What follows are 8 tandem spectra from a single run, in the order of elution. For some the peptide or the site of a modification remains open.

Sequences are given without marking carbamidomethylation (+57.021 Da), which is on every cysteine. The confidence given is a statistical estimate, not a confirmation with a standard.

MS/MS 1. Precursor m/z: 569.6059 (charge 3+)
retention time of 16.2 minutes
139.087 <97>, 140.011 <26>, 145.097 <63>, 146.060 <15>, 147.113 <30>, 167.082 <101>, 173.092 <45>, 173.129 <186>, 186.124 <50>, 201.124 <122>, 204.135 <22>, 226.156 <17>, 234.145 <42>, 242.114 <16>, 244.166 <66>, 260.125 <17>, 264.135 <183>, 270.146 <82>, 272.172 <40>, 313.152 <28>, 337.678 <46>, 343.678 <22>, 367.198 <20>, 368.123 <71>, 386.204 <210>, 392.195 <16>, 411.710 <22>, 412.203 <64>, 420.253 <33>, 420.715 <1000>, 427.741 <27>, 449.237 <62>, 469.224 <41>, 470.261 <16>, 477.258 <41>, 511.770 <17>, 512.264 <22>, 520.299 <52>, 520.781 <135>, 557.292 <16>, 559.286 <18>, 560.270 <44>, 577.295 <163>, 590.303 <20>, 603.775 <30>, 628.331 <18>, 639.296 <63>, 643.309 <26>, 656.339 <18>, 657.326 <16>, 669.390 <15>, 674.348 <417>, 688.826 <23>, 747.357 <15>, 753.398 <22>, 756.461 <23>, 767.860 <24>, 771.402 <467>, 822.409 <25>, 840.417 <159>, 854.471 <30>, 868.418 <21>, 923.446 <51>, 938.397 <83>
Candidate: TASAVAGKT(ph)PDASPEPK (0.98)
Assignments: a2 145.097; y1 147.113; b2 173.092; y2-18 226.156; b3-18 242.114; y2 244.166; b3 260.125; y5-18^2 270.146; b4-18 313.152; y8-18^2 411.710; y8^2 420.715; y4 470.261; y5 557.292; y12-98^2 590.303; y11^2 603.775; y6 628.331; y12^2 639.296; y13^2 688.826; y15^2 767.860; y8-18 822.409; y8 840.417; y9-98 923.446

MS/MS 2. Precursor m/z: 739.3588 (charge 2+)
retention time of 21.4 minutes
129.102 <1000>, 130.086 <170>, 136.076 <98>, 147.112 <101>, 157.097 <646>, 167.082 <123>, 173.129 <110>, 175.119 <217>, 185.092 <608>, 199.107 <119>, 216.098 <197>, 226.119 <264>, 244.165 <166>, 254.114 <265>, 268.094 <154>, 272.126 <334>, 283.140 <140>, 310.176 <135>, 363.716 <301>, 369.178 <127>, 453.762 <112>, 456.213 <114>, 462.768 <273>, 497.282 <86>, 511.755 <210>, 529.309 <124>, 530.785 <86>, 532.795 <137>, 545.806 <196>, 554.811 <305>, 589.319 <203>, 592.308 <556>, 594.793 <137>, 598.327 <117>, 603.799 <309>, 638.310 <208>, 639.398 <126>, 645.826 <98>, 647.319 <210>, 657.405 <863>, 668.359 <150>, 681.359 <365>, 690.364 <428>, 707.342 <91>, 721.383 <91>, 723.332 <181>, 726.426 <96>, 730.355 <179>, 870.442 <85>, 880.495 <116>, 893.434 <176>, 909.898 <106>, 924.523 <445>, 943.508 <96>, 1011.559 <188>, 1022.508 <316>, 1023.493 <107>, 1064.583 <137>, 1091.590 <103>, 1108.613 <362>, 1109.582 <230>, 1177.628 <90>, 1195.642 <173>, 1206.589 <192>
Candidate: SPSPSPTS(ph)PGSLRK (0.98)
Assignments: y1-18 129.102; y1-17 130.086; y1 147.112; a2 157.097; b2-18 167.082; b2 185.092; PT internal 199.107; b3-18 254.114; b3 272.126; y7-98^2 363.716; b4 369.178; b5 456.213; y9-98^2 462.768; y9^2 511.755; y11-98^2 554.811; y11-18^2 594.793; y12-98^2 598.327; y11^2 603.799; y12-18^2 638.310; y6-18 639.398; y12^2 647.319; y6 657.405; p-98^2 690.364; b8-98 723.332; y7-98 726.426; p-18^2 730.355; y9-98 924.523; y10-98 1011.559; y9 1022.508; y11-98 1108.613; y12-98 1195.642; y11 1206.589

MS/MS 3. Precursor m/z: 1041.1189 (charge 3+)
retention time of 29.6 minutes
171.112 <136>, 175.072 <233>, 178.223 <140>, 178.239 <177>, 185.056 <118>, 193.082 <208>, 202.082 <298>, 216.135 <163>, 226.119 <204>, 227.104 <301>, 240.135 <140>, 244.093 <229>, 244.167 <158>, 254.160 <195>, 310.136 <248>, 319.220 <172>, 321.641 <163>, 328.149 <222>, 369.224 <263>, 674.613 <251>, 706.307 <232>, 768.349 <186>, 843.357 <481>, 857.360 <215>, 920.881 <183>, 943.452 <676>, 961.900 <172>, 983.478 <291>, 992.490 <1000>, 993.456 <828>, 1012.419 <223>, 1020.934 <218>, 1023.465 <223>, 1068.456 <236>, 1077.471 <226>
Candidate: SKSDNSSHPQKDDGDNPETIMSSGNVNSSS (0.60)
Assignments: y2-18 175.072; y2 193.082; b2 216.135; b6^2 310.136; b7 706.307; b8 843.357; b10 1068.456

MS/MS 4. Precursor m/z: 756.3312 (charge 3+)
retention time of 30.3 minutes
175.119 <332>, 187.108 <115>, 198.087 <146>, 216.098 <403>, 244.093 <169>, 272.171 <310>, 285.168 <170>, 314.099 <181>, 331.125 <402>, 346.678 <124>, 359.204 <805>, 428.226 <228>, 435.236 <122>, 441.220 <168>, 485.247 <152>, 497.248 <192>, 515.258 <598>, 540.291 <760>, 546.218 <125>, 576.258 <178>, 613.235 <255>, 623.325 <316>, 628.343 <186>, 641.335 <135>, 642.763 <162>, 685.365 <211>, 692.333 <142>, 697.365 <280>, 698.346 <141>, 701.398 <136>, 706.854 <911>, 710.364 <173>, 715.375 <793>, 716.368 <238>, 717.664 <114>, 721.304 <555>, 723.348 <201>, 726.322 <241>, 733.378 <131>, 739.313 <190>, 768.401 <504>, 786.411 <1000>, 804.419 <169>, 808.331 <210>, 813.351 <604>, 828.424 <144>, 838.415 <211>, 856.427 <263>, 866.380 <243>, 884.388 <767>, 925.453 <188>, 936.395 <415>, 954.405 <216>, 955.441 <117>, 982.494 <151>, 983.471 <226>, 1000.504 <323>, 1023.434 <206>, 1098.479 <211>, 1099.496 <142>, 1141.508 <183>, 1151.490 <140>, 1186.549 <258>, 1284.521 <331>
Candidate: RQSS(ph)VTSQSQDVASLSS(ph)PSR (0.55); alternatively RQS(ph)SVTSQSQDVASLSS(ph)PSR (0.40)
Localization is not certain.
Assignments (top candidate): y1 175.119; QS-18 internal 198.087; QS internal 216.098; QD internal 244.093; b2 285.168; SQD internal 331.125; y3 359.204; y4-98 428.226; b4-98 441.220; y5-98 515.258; b5-98 540.291; y5 613.235; y6-98 628.343; b6-98 641.335; b11^2 642.763; y7-98 715.375; b6-18 721.304; y6 726.322; b6 739.313; y8-98 786.411; b7-18 808.331; y7 813.351; b8-98 856.427; y8-18 866.380; y8 884.388; b8-18 936.395; b8 954.405; y10-98 1000.504; b9-18 1023.434; y10 1098.479; b10-18 1151.490; b11-98 1186.549; b11 1284.521

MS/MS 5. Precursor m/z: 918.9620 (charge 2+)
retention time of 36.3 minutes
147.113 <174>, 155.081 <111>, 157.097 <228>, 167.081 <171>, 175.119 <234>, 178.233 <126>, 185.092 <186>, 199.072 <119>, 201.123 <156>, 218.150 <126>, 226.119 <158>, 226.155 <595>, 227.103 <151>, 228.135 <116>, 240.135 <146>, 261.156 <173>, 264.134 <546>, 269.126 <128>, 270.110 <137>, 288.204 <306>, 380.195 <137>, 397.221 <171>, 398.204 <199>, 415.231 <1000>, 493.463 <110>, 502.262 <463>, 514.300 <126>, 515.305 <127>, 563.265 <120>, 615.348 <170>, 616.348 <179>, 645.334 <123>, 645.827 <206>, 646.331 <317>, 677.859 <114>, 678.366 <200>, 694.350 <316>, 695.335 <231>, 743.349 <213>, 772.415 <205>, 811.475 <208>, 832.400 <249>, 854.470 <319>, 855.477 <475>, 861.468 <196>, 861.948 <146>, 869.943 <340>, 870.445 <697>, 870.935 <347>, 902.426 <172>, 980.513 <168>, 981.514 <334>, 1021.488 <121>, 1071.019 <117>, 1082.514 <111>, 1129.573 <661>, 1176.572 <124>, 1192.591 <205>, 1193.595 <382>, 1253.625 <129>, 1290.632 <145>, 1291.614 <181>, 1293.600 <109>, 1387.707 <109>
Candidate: VGASTKLDS(ph)SPVLSPGNK (0.50); alternatively VGASTKLDSS(ph)PVLSPGNK (0.45)
Localization is not certain.
Assignments (top candidate): y1 147.113; b2 157.097; b3 228.135; y2 261.156; PGN internal 269.126; y4-18 397.221; b5-18 398.204; y4 415.231; y5 502.262; y6 615.348; b8 772.415; y8 811.475; y16-17^2 832.400; y12 1293.600

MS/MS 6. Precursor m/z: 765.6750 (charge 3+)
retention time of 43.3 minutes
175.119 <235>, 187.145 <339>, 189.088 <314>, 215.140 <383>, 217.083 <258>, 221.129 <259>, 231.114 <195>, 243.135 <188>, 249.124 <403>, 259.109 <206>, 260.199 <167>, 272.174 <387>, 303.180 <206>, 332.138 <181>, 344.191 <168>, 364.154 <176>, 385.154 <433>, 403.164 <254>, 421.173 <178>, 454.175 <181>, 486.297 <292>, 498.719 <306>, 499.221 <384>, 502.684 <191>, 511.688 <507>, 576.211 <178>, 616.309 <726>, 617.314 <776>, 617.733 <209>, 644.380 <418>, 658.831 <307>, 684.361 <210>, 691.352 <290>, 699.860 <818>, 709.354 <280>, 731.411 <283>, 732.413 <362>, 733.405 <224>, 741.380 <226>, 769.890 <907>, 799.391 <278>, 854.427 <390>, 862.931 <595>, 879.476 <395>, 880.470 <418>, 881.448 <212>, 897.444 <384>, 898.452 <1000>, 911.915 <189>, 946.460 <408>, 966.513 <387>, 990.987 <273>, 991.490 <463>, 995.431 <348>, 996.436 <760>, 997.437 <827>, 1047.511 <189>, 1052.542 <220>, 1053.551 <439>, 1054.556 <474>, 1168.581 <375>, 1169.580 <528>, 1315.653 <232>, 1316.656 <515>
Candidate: SEGGAAWGT(ph)PEASQEELRSPR (0.80); alternatively SEGGAAWGTPEASQEELRS(ph)PR (0.10)
Localization is not certain.
Assignments (top candidate): y1 175.119; a2 189.088; b2 217.083; y2 272.174; y12-17^2 691.352; y12^2 699.860; y13-98^2 741.380; y14-98^2 769.890; y15-98^2 862.931; y16-98^2 898.452; y15^2 911.915; y19-98^2 990.987; y19-98^2 M+1 991.490

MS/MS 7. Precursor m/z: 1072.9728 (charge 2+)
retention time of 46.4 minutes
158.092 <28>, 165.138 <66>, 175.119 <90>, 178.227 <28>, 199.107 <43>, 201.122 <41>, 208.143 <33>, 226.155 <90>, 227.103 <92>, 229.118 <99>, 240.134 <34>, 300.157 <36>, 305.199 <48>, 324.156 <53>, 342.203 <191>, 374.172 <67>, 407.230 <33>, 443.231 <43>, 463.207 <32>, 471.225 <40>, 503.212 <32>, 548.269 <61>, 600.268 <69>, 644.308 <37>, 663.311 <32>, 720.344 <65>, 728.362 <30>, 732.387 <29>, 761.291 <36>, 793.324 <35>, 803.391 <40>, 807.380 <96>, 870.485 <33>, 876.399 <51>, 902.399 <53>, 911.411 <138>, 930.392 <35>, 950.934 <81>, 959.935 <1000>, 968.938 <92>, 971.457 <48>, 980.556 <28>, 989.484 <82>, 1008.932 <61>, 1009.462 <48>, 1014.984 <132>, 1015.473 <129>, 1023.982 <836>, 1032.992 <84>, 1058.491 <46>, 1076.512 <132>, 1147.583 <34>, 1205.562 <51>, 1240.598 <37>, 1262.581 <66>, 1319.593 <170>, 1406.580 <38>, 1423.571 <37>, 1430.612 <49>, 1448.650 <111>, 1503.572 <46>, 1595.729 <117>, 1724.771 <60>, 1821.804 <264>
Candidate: KPPEFEGGESLS(ph)SGSLCQR (0.95)
Assignments: y1-17 158.092; y1 175.119; PE-28 internal 199.107; SL internal 201.122; b2-18 208.143; b2 226.155; PE internal 227.103; b3-18 305.199; PPE internal 324.156; PEF internal 374.172; y3 463.207; PPEF internal 471.225; PEFE internal 503.212; PPEFE internal 600.268; y6 720.344; b6 728.362; y7 807.380; y8-98 876.399; y17-98^2 911.411; y18-98^2 959.935; b9 971.457; y9-98 989.484; y18^2 1008.932; p-98^2 1023.982; b10 1058.491; y10-98 1076.512; y11-98 1205.562; b12-98 1240.598; y12-98 1262.581; y13-98 1319.593; y14-98 1448.650; y15-98 1595.729; y16-98 1724.771; y17-98 1821.804

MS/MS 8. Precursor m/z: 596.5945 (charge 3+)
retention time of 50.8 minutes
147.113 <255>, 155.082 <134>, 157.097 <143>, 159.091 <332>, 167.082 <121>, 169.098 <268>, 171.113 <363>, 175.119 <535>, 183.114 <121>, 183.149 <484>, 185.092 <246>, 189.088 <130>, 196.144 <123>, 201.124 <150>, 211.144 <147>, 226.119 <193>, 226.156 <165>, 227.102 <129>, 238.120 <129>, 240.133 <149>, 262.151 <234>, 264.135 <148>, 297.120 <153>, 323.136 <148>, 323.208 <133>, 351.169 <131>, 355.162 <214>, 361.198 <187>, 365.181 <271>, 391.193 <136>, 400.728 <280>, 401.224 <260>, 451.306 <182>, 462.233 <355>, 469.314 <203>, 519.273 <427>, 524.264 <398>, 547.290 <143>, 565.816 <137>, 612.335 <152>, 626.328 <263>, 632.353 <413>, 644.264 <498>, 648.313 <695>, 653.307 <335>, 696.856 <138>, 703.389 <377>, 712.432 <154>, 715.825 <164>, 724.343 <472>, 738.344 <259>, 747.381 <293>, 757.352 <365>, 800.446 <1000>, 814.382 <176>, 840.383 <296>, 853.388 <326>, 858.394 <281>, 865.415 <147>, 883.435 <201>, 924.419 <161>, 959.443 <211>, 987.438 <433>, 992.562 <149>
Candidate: VAAPSSS(ph)PSAEAEYWR (0.55); alternatively VAAPSS(ph)SPSAEAEYWR (0.15); alternatively VAAPSSSPS(ph)AEAEYWR (0.15); alternatively VAAPS(ph)SSPSAEAEYWR (0.15)
Localization is not certain.
Assignments (top candidate): immonium W 159.091; b2 171.113; y1 175.119; y2 361.198; y3 524.264; y4 653.307; y5 724.343; y6 853.388; y7 924.419
Further peaks fit a co-eluting peptide: AGDREDITEPAICALR, 3+, precursor 596.30. Ions: y4 519.273; y5 632.353; b6 644.264; y6 703.389; b7 757.352; y7 800.446; b8 858.394; b9 987.438

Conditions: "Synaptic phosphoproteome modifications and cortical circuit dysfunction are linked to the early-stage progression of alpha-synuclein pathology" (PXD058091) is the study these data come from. Origin (species): Mus musculus. Sample details: strain: C57; material: sensorimotor cortex homogenate; treatment: monomeric alpha-synuclein (control); time: 3 months post-injection; extract: phosphopeptide enrichment (PolyMAC). Proteolytic enzyme: trypsin. MS/MS on Orbitrap Fusion Lumos, fragmentation by HCD.